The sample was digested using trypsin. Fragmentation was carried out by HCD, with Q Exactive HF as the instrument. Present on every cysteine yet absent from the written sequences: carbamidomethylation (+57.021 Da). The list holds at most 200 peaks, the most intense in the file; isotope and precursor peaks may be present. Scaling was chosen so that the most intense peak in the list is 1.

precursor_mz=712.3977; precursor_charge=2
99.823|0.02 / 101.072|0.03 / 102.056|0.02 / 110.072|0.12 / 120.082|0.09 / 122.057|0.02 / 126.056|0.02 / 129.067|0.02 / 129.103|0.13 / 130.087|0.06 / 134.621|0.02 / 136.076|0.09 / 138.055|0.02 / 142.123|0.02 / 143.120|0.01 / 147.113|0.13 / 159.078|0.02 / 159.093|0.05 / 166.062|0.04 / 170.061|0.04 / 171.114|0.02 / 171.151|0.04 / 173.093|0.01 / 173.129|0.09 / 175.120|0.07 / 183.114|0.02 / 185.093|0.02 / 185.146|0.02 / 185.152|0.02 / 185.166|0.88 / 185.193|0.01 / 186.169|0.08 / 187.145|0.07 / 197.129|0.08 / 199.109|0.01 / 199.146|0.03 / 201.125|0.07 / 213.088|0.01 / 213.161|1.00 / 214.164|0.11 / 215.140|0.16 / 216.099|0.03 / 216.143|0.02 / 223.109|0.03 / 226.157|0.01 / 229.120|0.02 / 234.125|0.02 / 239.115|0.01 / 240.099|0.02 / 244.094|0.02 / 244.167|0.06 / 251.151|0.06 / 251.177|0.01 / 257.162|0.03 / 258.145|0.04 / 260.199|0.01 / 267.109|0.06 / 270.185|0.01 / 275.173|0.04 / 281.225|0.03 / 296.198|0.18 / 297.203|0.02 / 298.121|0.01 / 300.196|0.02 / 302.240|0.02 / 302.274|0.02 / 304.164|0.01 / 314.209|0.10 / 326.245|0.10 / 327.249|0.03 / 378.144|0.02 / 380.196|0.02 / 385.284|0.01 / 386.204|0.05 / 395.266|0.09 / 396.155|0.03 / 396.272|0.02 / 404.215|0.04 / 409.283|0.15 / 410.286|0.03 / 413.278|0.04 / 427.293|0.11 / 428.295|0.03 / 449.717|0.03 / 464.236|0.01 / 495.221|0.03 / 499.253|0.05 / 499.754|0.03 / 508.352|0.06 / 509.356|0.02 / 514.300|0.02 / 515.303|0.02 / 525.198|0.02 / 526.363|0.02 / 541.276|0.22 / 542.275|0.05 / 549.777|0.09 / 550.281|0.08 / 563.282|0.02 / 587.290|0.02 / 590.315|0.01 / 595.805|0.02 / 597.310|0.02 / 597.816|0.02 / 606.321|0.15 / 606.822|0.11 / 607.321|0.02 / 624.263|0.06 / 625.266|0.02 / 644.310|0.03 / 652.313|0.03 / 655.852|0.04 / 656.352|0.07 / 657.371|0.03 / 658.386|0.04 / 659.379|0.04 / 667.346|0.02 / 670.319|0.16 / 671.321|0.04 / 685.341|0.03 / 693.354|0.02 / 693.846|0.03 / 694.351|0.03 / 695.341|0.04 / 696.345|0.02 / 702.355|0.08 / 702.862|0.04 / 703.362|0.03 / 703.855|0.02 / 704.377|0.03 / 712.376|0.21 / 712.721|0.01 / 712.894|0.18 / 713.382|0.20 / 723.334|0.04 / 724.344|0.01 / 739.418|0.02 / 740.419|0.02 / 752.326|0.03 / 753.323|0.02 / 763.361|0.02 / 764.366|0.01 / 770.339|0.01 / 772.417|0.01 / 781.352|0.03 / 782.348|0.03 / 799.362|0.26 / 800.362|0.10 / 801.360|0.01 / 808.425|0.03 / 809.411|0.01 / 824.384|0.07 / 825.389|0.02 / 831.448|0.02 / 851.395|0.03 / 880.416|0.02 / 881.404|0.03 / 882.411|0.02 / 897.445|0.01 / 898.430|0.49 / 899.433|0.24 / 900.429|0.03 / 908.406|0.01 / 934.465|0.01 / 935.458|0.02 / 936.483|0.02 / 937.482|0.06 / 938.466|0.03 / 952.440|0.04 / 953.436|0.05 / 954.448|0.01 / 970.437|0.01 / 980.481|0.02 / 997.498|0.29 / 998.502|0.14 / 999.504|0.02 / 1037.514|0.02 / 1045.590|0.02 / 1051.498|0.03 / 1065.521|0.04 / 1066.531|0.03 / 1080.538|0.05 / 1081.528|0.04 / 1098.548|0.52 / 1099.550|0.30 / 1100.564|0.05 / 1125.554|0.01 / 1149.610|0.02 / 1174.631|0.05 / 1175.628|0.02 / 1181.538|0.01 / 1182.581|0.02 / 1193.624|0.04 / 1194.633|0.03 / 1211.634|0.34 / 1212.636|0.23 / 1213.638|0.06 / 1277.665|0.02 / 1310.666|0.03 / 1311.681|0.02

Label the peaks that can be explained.
b2 (213.161), a2 (185.166), y9 (1098.548), y7 (898.430), y10 (1211.634), y9 13C (1099.550), y8 (997.498), y6 (799.362), y7 13C (899.433), y10 13C (1212.636), y4 (541.276), int VIT-H2O (296.198), int IT (215.140), y5 (670.319), b4-H2O (409.283), y10(2+) (606.321), y8 13C (998.502), y1 (147.113), y1-H2O (129.103), immonium H (110.072), b4 (427.293), y10(2+) 13C (606.822), b2 13C (214.164), y6 13C (800.362), b3 (326.245), int VIT (314.209), int TV-CO (173.129), y9(2+) (549.777), a2 13C (186.169), int IT-H2O (197.129), y9(2+) 13C (550.281), int TV (201.125), int IT-CO (187.145), b5-H2O (508.352), y10 13C2 (1213.638), int EH (267.109), y1-NH3 (130.087), y8(2+) (499.253), y3-H2O (386.204), y4 13C (542.275), y9-H2O (1080.538), y2 (275.173), y2-NH3 (258.145), y3 (404.215), int VITV (413.278), y11(2+) (655.852), y10-H2O (1193.624), y9-NH3 (1081.528), y5 13C (671.321), int VV-CO (171.151), y7(2+) (449.717), y2-H2O (257.162), y6-H2O (781.352), b4 13C (428.295), int EEH (396.155), int VEEH (495.221), immonium Q (101.072), y8(2+) 13C (499.754), b4-H2O 13C (410.286), y7 13C2 (900.429), b3 13C (327.249), y5-H2O (652.313), y7-NH3 (881.404), y10-H2O 13C (1194.633), int VV (199.146), int EEHE (525.198), b5 (526.363), y10(2+) 13C2 (607.321), int VIT-H2O 13C (297.203), b5-H2O 13C (509.356), int IT 13C (216.143), int VE (229.120), immonium E (102.056), y7-H2O (880.416), y8-NH3 (980.481), b10 (1149.610), int TVV (300.196), int EEH-H2O (378.144), y8 13C2 (999.504), y10-H2O(2+) 13C (597.816), y10-H2O(2+) (597.310), int TV-H2O (183.114), y7-NH3 13C (882.411), int EH-CO (239.115), y6 13C2 (801.360)

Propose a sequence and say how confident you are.
IVITVVEEHEQK
Confidence: 99%

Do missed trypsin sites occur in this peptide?
None were missed.

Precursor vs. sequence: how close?
With a calculated m/z of 712.3932, the error comes to +6.3 ppm.

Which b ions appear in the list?
b2, b3, b4, b5 and b10.

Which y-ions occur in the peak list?
y1, y2, y3, y4, y5, y6, y7, y8, y9, y10 and y11.